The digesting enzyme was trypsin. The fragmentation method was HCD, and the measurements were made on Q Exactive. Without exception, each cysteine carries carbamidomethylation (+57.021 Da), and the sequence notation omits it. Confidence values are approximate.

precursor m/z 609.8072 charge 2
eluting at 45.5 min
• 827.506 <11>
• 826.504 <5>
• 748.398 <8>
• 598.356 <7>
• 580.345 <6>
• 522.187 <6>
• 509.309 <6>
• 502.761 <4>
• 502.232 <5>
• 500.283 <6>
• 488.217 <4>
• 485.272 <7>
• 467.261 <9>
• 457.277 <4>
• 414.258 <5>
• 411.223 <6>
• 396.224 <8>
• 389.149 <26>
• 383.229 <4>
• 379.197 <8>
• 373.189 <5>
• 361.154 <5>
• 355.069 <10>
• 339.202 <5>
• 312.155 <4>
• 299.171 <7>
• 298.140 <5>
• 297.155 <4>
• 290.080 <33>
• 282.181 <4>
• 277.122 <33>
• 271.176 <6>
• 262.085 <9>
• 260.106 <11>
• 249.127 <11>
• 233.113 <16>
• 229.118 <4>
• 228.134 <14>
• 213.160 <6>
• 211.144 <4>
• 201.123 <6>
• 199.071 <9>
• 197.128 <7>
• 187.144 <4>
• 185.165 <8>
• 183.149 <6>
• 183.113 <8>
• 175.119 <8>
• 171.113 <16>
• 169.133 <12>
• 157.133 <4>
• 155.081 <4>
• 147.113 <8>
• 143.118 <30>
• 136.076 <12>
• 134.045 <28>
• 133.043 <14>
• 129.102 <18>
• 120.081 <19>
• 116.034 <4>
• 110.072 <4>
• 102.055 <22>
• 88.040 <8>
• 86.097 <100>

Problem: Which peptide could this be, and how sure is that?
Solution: GLGASVIVCEVD (near certain)

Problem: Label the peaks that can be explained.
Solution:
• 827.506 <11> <?>
• 826.504 <5> <?>
• 748.398 <8> <?>
• 598.356 <7> <b7>
• 580.345 <6> <b7-H2O>
• 522.187 <6> <y4>
• 509.309 <6> <?>
• 502.761 <4> <?>
• 502.232 <5> <internal IVCE>
• 500.283 <6> <?>
• 488.217 <4> <internal VCEV>
• 485.272 <7> <b6>
• 467.261 <9> <b6-H2O>
• 457.277 <4> <a6>
• 414.258 <5> <?>
• 411.223 <6> <?>
• 396.224 <8> <?>
• 389.149 <26> <internal VCE>
• 383.229 <4> <?>
• 379.197 <8> <?>
• 373.189 <5> <internal IVC>
• 361.154 <5> <?>
• 355.069 <10> <?>
• 339.202 <5> <?>
• 312.155 <4> <?>
• 299.171 <7> <b4>
• 298.140 <5> <?>
• 297.155 <4> <?>
• 290.080 <33> <?>
• 282.181 <4> <?>
• 277.122 <33> <?>
• 271.176 <6> <a4>
• 262.085 <9> <?>
• 260.106 <11> <?>
• 249.127 <11> <?>
• 233.113 <16> <y2>
• 229.118 <4> <?>
• 228.134 <14> <b3>
• 213.160 <6> <?>
• 211.144 <4> <?>
• 201.123 <6> <?>
• 199.071 <9> <?>
• 197.128 <7> <?>
• 187.144 <4> <?>
• 185.165 <8> <?>
• 183.149 <6> <?>
• 183.113 <8> <?>
• 175.119 <8> <?>
• 171.113 <16> <b2>
• 169.133 <12> <?>
• 157.133 <4> <?>
• 155.081 <4> <?>
• 147.113 <8> <?>
• 143.118 <30> <a2>
• 136.076 <12> <?>
• 134.045 <28> <y1>
• 133.043 <14> <C(cam) immonium>
• 129.102 <18> <?>
• 120.081 <19> <?>
• 116.034 <4> <y1-H2O>
• 110.072 <4> <?>
• 102.055 <22> <E immonium>
• 88.040 <8> <D immonium>
• 86.097 <100> <L/I immonium>

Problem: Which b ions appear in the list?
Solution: b2, b3, b4, b6 and b7.

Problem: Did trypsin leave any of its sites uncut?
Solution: It has none.

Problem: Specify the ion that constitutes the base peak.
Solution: m/z 86.097 is assigned as L/I immonium, that is, the immonium ion of leucine or isoleucine.

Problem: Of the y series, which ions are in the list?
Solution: y1, y2 and y4.